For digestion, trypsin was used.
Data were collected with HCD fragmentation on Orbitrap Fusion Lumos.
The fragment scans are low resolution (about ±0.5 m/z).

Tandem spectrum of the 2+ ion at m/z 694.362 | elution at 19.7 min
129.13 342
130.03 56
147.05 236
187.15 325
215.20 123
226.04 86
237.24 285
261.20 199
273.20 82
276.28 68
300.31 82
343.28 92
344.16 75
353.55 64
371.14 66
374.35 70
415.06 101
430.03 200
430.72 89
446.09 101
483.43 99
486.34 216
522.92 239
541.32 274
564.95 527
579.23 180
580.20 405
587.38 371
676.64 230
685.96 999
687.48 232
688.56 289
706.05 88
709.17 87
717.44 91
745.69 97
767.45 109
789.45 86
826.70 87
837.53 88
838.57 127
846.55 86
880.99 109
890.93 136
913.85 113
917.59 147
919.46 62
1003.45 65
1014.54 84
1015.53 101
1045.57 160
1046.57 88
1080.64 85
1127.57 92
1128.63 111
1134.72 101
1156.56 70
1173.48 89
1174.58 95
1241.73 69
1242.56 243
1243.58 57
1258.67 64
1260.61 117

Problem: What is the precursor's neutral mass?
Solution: The expression (m/z − 1.00728) × 2 evaluates to 1386.709 Da.

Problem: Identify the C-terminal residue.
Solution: Lysine, i.e. K.

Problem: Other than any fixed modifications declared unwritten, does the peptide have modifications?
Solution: No, none.

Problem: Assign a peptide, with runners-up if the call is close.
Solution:
1) TLQQEREELNK, probability 0.99

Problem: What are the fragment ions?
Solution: 129.13 y1-H2O, 147.05 y1, 187.15 a2, 215.20 b2, 261.20 y2, 343.28 b3, 374.35 y3, 486.34 y4-NH3, 587.38 y9(2+), 917.59 y7, 1014.54 b8, 1045.57 y8, 1046.57 y8 13C, 1127.57 b9, 1156.56 y9-NH3, 1173.48 y9, 1241.73 b10

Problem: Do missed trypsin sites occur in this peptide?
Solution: Yes, 1; the enzyme did not cut after R6.

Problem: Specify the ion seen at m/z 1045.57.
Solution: The ion at m/z 1045.57 is y8, corresponding to the last 8 residues (QEREELNK), charge 1+.

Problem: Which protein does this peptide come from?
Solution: Serine/threonine-protein kinase MRCK alpha (Cdc42bpa, Q3UU96), residues 539 to 549.

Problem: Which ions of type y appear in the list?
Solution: y1, y2, y3, y7, y8 and y9.